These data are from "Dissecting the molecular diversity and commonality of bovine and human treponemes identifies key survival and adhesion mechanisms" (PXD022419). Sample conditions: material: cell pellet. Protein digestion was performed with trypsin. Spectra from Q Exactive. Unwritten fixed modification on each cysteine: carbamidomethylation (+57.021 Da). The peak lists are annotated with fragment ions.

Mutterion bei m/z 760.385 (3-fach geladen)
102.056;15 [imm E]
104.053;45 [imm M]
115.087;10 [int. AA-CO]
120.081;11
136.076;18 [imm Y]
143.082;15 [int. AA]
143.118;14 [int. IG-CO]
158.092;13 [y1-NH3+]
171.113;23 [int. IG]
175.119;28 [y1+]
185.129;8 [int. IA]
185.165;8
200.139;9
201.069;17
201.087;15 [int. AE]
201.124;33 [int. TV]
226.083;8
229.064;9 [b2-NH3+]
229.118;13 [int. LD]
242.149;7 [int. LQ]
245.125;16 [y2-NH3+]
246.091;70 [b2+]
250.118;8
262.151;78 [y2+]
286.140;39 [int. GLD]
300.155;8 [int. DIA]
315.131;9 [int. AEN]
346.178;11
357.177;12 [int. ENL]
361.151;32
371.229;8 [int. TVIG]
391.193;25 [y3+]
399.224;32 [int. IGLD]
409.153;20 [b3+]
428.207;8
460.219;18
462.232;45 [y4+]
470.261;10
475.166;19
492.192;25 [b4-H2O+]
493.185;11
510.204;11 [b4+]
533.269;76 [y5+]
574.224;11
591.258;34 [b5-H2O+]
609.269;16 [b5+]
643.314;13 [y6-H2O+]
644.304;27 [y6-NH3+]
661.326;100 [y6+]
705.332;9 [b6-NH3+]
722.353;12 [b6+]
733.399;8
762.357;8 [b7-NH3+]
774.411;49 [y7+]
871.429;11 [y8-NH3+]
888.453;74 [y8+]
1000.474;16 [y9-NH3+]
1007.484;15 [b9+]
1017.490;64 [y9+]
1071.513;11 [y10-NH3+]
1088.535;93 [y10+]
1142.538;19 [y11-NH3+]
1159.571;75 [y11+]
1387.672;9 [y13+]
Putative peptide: MNYTVIGLDIAAENLQAAESR, secure, 99%
Modifications: none; Explained intensity: 88%; Bonds covered: 18 of 20; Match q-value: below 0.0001; Protein: Flagellin (flaB, A0A0B7GSK7); Residues: 224-244; Precursor neutral mass: 2278.133 Da; Order not fixed by the main ion series: M1-N2, G7-L8